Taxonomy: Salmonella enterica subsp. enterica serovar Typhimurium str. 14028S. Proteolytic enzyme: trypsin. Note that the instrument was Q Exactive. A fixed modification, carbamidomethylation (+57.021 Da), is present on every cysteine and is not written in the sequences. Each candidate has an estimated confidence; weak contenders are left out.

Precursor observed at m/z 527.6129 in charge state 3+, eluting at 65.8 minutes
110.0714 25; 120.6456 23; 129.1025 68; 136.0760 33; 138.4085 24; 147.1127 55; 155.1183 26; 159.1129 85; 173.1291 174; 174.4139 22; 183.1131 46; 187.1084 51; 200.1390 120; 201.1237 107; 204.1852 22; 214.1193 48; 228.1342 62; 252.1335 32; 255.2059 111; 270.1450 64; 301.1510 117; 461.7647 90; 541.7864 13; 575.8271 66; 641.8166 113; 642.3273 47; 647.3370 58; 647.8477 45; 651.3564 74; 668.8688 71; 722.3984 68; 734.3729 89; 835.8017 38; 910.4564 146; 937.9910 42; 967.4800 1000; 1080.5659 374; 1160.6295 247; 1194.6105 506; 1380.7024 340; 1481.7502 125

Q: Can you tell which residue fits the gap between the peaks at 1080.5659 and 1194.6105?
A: The gap is 114.0446, which matches asparagine (N), residue mass 114.0429.

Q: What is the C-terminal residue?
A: K = lysine.

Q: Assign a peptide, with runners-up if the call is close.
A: {"VTSVNIGGMAYRQGK": 0.99}

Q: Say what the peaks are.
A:
147.1127 → y1
651.3564 → y5
722.3984 → y6
910.4564 → y8
967.4800 → y9
1080.5659 → y10
1194.6105 → y11
647.3370 → y12++
1380.7024 → y13
1481.7502 → y14
201.1237 → b2
129.1025 → y1-H2O
187.1084 → y2-NH3
183.1131 → b2-H2O
270.1450 → b3-H2O
173.1291 → a2
200.1390 → int. NI-CO
214.1193 → int. VN
228.1342 → int. NI
301.1510 → int. SVN
136.0760 → imm. Y

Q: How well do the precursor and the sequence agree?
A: We calculate m/z 527.6120, so the error is +1.8 ppm.

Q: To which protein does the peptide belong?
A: PTS system mannose-specific EIIAB component (manX, A0A0F6B2D7, Salmonella typhimurium), residues 259 to 273; the same sequence is also encoded elsewhere (other genes: 4).